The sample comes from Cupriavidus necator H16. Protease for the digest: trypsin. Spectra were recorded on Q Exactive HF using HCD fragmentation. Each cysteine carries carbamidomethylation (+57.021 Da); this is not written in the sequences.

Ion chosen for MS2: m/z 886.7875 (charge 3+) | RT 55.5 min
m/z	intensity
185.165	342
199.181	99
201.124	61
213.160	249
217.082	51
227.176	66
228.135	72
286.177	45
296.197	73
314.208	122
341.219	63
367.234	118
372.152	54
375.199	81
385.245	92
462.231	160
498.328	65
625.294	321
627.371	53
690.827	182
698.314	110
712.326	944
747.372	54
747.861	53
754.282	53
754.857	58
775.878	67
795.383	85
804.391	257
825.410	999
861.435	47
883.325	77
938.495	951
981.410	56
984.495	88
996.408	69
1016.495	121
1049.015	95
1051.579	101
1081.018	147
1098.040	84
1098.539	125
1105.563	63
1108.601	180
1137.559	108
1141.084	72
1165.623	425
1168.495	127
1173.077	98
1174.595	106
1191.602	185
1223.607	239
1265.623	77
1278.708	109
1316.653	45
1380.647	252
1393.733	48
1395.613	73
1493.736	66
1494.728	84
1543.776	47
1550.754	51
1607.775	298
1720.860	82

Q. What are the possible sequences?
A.
- LVTALEGM[+15.9949]RDYDLGGILISYSAER, almost certain, 99%

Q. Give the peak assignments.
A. 185.165 (a2), 199.181 (int IL-CO), 201.124 (int VT), 213.160 (b2), 227.176 (int IL), 228.135 (int LGG), 286.177 (int TAL), 296.197 (b3-H2O), 314.208 (b3), 341.219 (int LGGI), 367.234 (b4-H2O), 375.199 (y3), 385.245 (b4), 462.231 (y4), 498.328 (b5), 625.294 (y5), 627.371 (b6), 690.827 (b12^2+), 712.326 (y6), 747.372 (b13^2+), 775.878 (b14^2+), 795.383 (b15-H2O^2+), 804.391 (b15^2+), 825.410 (y7), 938.495 (y8), 984.495 (y18-CH4SO^2+), 1016.495 (y18^2+), 1049.015 (y19-CH4SO^2+), 1051.579 (y9), 1081.018 (y19^2+), 1105.563 (y20-CH4SO^2+), 1108.601 (y10), 1137.559 (y20^2+), 1141.084 (y21-CH4SO^2+), 1165.623 (y11), 1173.077 (y21^2+), 1191.602 (y22-CH4SO^2+), 1223.607 (y22^2+), 1265.623 (b11), 1278.708 (y12), 1316.653 (b12-CH4SO), 1380.647 (b12), 1393.733 (y13), 1493.736 (b13), 1494.728 (b13 iso1), 1543.776 (b15-CH4SO), 1550.754 (b14), 1607.775 (b15), 1720.860 (b16)

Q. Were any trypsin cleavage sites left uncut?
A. missed=1; after R9.